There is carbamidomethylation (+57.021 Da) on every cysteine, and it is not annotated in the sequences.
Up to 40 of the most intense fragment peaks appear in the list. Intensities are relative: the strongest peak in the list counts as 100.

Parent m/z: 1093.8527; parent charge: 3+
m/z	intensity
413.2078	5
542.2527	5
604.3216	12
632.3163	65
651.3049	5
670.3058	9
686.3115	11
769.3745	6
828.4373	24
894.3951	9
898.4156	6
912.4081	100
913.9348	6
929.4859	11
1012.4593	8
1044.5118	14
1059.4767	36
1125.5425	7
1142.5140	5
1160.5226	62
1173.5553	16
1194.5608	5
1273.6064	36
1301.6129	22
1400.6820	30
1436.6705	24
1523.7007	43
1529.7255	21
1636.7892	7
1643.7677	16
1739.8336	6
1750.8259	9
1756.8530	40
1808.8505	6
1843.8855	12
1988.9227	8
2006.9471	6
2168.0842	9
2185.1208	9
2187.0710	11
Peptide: DRFNVPVTDEQVENLSYITFPEGSEEHK
Probability: 0.99
Monoisotopic mass: 3278.5368 Da | Error: -0.2 ppm | Intensity explained: 90% | Backbone bonds with an ion: 17 of 27 | Protein match: Pyruvate dehydrogenase E1 component (aceE, A0A330GE00) | Protein's organism: Enterobacter cloacae | Observed mass: 3278.536 Da | Residues the ladder does not order: D1-V5, P6-V7, P21-E22, G23-S24, E25-K28
Matched peaks:
542.2527 → y4+
604.3216 → a5+
632.3163 → b5+
651.3049 → b11++
670.3058 → internal PVTDEQ
686.3115 → y6+
828.4373 → b7+
894.3951 → y8-H2O+
912.4081 → y8+
913.9348 → b16-NH3++
929.4859 → b8+
1044.5118 → b9+
1059.4767 → y9+
1142.5140 → y10-H2O+
1160.5226 → y10+
1173.5553 → b10+
1273.6064 → y11+
1301.6129 → b11+
1400.6820 → b12+
1436.6705 → y12+
1523.7007 → y13+
1529.7255 → b13+
1636.7892 → y14+
1643.7677 → b14+
1739.8336 → b15-NH3+
1750.8259 → y15+
1756.8530 → b15+
1843.8855 → b16+
1988.9227 → b17-H2O+
2006.9471 → b17+

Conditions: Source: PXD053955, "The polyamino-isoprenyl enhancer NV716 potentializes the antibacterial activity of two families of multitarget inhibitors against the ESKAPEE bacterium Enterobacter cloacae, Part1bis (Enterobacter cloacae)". organism=Enterobacter cloacae. Sample details: strain: ATCC 23355; material: cell lysate; extract: streptavidin enrichment of click-labelled proteins. Digestion protease: trypsin. Data were collected on Q Exactive Plus. Fragments with a clear isotope pattern were recalculated as singly charged ions.